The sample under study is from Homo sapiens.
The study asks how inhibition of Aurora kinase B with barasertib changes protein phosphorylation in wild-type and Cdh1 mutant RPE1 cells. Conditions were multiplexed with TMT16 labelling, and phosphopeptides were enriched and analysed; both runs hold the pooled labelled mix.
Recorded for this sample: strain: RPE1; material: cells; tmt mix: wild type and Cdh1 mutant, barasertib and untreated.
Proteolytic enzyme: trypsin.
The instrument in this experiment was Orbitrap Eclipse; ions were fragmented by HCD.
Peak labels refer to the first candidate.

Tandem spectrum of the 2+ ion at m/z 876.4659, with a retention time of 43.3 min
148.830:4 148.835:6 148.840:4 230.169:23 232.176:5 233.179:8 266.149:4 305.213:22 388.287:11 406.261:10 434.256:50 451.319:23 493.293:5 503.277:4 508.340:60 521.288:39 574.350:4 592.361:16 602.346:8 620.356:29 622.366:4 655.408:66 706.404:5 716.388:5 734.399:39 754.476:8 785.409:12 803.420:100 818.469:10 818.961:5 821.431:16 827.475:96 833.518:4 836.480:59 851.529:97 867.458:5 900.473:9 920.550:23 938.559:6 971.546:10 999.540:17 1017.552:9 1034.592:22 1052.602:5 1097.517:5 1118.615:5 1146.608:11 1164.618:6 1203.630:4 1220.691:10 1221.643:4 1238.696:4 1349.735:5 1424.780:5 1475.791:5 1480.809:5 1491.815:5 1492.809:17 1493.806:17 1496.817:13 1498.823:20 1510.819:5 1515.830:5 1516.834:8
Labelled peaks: y1+ +K(+304.21) = 451.319, y2+ +G = 508.340, y3+ +F = 655.408, y4+ +V = 754.476, y5+ +P = 851.529, b1+ +(+304.21)-E = 434.256, b2+ +S = 521.288, b3+ +V = 620.356, b4+ +N = 734.399, b7+ +S(+79.97)PV = 1097.517, y6-H3PO4+ = 920.550, y7-H3PO4+ = 1034.592, y9-H3PO4+ = 1220.691, b2-H2O+ = 503.277, b3-H2O+ = 602.346, b4-H2O+ = 716.388, b5-H3PO4+ = 803.420, b6-H3PO4+ = 900.473, b7-H3PO4+ = 999.540, b8-H3PO4+ = 1146.608, b9-H3PO4+ = 1203.630, a1+ = 406.261, a2+ = 493.293, a3+ = 592.361, a4+ = 706.404, prec-H3PO4++ = 827.475, prec-H2O++ = 867.458, whole tag = 305.213
Best match: (+304.21)-ESVNS(+79.97)PVFGK(+304.21)
Confidence: 99%
Modifications: a TMTpro tag on the N-terminus, phosphorylation on S5 and a TMTpro tag on K10; Molecular formula: C63[13C]14H125N14[15N]4O25P; Matched intensity: 70%; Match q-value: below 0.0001; Protein match: Ankyrin repeat domain-containing protein 26 (ANKRD26, Q9UPS8); Residues: 627-636; Precursor neutral mass: 1750.917 Da; Residues whose order the peaks leave open: none